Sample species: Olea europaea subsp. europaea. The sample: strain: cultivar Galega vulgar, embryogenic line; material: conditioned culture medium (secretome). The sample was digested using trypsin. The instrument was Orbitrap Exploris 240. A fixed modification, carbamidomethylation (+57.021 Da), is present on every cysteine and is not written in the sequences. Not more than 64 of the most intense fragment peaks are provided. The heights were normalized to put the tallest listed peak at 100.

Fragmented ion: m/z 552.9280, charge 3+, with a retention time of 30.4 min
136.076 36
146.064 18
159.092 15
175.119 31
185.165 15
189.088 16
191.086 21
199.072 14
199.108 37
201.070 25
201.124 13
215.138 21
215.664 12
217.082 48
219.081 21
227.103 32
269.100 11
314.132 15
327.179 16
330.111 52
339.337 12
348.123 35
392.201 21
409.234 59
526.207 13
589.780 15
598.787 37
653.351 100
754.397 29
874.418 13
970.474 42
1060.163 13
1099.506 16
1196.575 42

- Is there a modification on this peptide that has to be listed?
  The answer is no.

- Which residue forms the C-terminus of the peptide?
  R, that is, arginine.

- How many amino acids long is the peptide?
  Number of residues: 14.

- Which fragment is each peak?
  y1 +R 175.119
y3 +PH 409.234
y5 +PF 653.351
y5 2+ 327.179
y6 +T 754.397
y8 +SE 970.474
y9 +E 1099.506
y10 +P 1196.575
y10 2+ 598.787
b2 +MS 219.081
b3 +E 348.123
y3-NH3 392.201
y10-H2O 2+ 589.780
b2-H2O 201.070
b3-H2O 330.111
a2 191.086
SE-CO internal 189.088
SE-H2O internal 199.072
TP internal 199.108
SE internal 217.082
PE internal 227.103
PES internal 314.132

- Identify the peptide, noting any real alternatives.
  MSEIPESETPFPHR
Conf.: firm